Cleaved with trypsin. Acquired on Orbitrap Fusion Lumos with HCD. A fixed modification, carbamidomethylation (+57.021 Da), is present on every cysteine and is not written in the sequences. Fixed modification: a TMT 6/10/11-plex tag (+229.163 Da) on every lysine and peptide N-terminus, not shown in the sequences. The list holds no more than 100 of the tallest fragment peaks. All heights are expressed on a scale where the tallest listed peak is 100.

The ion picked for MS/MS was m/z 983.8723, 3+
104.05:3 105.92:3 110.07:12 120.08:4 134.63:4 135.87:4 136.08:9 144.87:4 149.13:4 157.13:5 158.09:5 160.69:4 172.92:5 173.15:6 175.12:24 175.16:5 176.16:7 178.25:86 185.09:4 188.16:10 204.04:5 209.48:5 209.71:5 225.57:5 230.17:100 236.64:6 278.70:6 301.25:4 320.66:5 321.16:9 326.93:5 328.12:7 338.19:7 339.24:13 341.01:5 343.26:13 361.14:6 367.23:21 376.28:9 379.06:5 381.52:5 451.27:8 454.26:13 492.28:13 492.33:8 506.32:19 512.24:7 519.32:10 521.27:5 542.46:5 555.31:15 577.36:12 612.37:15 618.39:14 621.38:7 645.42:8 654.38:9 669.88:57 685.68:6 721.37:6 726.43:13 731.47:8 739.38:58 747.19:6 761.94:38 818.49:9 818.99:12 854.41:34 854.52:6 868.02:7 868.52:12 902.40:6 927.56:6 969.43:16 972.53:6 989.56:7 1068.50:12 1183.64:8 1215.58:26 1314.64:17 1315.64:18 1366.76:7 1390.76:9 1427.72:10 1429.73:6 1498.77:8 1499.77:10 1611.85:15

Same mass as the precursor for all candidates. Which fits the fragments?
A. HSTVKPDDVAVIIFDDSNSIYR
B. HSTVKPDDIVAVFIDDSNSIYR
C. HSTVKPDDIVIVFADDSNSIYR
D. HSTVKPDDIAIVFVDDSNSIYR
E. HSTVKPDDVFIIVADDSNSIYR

Choice D, HSTVKPDDIAIVFVDDSNSIYR. Matched b and y ions stand at 15 for A, 16 for B, 16 for C, 23 for D and 14 for E.

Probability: 99%
Fragment assignments: 175.12 is y1, 338.19 is y2, 451.27 is y3, 739.38 is y6, 854.41 is y7, 969.43 is y8, 1068.50 is y9, 1215.58 is y10, 1314.64 is y11, 1427.72 is y12, 1498.77 is y13, 1611.85 is y14, 367.23 is b1, 454.26 is b2, 555.31 is b3, 654.38 is b4, 506.32 is b5(2+), 612.37 is b7(2+), 669.88 is b8(2+), 726.43 is b9(2+), 761.94 is b10(2+), 818.49 is b11(2+), 868.02 is b12(2+), 158.09 is y1-17, 321.16 is y2-17, 521.27 is y4-17, 721.37 is y6-18, 339.24 is a1, 328.12 is internal PDD, 512.24 is internal PDDIA, 645.42 is internal STVK, 110.07 is immonium H, 120.08 is immonium F, 136.08 is immonium Y, 230.17 is whole tag, 818.99 is b11(2+) 13C, 1315.64 is y11 13C, 1499.77 is y13 13C